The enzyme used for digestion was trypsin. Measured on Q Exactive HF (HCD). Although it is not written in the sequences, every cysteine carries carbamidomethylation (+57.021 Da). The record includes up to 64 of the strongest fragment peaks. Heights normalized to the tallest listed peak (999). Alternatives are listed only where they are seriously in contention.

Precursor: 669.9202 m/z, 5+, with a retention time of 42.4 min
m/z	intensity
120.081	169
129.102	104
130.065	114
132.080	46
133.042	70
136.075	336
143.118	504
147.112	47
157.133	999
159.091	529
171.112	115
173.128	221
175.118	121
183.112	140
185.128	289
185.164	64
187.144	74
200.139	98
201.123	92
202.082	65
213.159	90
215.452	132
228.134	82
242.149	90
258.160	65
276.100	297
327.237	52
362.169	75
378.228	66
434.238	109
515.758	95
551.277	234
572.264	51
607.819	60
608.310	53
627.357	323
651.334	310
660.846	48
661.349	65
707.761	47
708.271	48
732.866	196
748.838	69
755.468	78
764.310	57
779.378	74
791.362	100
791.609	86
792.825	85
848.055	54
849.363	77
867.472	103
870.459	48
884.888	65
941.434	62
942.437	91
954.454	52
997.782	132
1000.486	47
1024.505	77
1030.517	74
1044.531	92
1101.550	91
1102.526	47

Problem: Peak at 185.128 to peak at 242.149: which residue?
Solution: Taking the difference yields 57.021, in agreement with glycine (G), residue mass 57.021.

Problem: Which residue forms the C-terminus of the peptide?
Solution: R, arginine.

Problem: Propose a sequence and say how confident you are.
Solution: AIGIGDMFHETHESENLYSIACDKPQQVR
Confidence: 0.99
Other possibilities: -

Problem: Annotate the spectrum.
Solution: 120.081 (imm(F)) | 133.042 (imm(C(cam))) | 136.075 (imm(Y)) | 143.118 (internal IG-CO) | 157.133 (a2) | 171.112 (internal IG) | 173.128 (internal SI-CO) | 175.118 (y1) | 183.112 (internal SI-H2O) | 185.128 (b2) | 200.139 (internal NL-CO) | 201.123 (internal SI) | 228.134 (internal NL) | 242.149 (b3) | 378.228 (y6(2+)) | 515.758 (y8(2+)) | 551.277 (y9(2+)) | 607.819 (y10(2+)) | 627.357 (y5) | 651.334 (y11(2+)) | 732.866 (y12(2+)) | 884.888 (b16(2+)) | 941.434 (b17(2+)) | 942.437 (b9) | 954.454 (y16(2+)) | 997.782 (y25(3+)) | 1030.517 (y8) | 1101.550 (y9)

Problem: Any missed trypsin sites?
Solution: No site was missed.

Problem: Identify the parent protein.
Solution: Collagen alpha-2(VI) chain (Col6a2, Q02788), residues 771 to 799.